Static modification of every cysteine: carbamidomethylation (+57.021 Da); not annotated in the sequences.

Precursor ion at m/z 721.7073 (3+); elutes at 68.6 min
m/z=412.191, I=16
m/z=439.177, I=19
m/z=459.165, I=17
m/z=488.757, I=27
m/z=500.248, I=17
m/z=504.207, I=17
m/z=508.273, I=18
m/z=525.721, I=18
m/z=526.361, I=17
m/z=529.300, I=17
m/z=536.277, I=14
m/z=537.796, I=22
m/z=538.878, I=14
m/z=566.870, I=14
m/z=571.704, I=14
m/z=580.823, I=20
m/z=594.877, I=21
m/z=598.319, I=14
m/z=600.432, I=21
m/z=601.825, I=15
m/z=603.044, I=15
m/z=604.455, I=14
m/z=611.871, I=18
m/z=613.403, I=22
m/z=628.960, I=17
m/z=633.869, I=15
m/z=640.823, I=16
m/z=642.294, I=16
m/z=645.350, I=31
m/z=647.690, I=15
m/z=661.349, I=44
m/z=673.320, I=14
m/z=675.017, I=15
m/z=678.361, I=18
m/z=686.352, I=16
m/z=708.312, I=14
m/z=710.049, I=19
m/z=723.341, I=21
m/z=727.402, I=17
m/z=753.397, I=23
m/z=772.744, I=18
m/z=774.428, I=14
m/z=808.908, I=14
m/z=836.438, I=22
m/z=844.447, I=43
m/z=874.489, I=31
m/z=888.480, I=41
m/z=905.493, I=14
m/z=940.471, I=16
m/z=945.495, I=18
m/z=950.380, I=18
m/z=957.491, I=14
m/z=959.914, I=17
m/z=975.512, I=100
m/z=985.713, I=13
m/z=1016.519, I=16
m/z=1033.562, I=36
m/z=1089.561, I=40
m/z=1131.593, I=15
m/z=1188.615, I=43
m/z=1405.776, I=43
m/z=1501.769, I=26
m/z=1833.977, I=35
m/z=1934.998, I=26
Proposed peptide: DITLRQFGTGVSNLNAISEK 99%
Formula: C93H155N27O32; Calculated mass: 2162.1331 Da; Mass error: -15.3 ppm; Intensity explained: 43%; Order not fixed by the main ion series: D1-I2, L4-Q6, G8-T9, I17-K20
Annotated peaks:
y9 975.512
y6 661.349
b11 1188.615
b16++ 844.447
y8 888.480
b10 1089.561
y17 1833.977
y13++ 645.350
b7 874.489
y18 1934.998
y10++ 537.796
b9-NH3++ 508.273
y5-H2O 529.300
b6 727.402
b13-H2O++ 686.352
y11 1131.593
b15++ 808.908
y9-H2O 957.491
b10-H2O++ 536.277
y7 774.428

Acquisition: Proteolysis was carried out with trypsin. MS/MS acquired on timsTOF Pro.